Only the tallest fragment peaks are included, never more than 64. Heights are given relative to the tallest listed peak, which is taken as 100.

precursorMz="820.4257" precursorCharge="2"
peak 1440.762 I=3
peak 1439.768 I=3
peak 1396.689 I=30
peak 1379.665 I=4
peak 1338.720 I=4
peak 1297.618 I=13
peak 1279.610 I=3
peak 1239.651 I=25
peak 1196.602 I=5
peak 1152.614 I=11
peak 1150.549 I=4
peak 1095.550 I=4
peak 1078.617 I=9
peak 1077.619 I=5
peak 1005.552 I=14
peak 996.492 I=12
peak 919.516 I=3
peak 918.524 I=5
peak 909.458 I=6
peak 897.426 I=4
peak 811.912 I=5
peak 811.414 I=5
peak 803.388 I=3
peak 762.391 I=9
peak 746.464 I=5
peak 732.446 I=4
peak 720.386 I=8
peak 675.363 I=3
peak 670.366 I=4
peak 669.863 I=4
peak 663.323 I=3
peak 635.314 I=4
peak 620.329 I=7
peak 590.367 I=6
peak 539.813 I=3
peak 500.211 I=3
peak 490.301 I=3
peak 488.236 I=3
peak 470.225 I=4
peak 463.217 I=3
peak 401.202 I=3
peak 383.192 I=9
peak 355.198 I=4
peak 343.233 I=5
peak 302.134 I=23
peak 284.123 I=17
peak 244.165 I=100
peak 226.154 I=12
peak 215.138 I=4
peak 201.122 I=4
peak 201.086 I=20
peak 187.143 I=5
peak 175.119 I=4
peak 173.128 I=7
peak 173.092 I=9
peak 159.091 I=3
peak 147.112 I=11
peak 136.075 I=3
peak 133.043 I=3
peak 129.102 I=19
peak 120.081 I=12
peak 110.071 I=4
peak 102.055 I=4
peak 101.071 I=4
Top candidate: AETVSFSWNKFVPK (high)
Molecular formula: C78H114N18O21
Order taken from the database: A1-E2, N9-K10
Labelled peaks: y1 147.112, y2 244.165, y3 343.233, y4 490.301, y6 732.446, y7 918.524, y8 1005.552, y9 1152.614, y10 1239.651, y10++ 620.329, y11 1338.720, y11++ 669.863, y12 1439.768, y12++ 720.386, b2 201.086, b3 302.134, b4 401.202, b5 488.236, b10 1150.549, b11 1297.618, b12 1396.689, y1-H2O 129.102, y2-H2O 226.154, b3-H2O 284.123, b4-H2O 383.192, b5-H2O 470.225, b11-H2O 1279.610, b12-NH3 1379.665, a2 173.092, precursor-H2O++ 811.414, precursor-NH3++ 811.912, int. TV-CO 173.128, int. TV 201.122, immonium E 102.055, immonium F 120.081, immonium W 159.091, y11++ isotope 670.366, y12 isotope 1440.762

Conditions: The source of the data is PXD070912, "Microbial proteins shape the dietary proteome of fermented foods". Peptides were generated by digestion with trypsin. MS/MS on Orbitrap Exploris 480, fragmentation by HCD.